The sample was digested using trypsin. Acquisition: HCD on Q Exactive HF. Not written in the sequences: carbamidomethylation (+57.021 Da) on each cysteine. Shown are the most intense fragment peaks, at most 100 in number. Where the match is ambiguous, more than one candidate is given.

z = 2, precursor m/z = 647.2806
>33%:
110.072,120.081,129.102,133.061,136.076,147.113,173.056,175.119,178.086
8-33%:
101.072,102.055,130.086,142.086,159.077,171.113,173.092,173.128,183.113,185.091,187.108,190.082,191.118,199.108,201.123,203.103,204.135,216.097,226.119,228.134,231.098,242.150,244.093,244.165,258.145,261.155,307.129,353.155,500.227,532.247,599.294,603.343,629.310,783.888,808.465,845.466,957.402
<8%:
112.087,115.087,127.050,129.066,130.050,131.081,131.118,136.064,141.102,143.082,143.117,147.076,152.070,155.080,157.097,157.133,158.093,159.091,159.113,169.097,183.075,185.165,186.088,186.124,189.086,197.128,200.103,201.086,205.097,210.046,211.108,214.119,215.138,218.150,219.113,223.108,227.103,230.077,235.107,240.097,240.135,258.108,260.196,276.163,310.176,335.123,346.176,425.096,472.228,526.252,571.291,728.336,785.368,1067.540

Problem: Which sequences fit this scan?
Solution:
1. TNHFVEGGDFGN, probability 99%

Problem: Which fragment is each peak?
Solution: 102.055: imm E, 110.072: imm H, 120.081: imm F, 133.061: y1+, 173.056: y2-NH3+, 190.082: y2+, 216.097: b2+, 230.077: int(GGD), 244.093: int(EGG), 353.155: b3+, 472.228: a4+, 500.227: b4+, 599.294: b5+, 728.336: b6+, 785.368: b7+, 957.402: b9+

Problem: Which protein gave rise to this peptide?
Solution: Large ribosomal subunit protein uL30 (rpl-7, O01802, Caenorhabditis elegans), residues 220 to 231.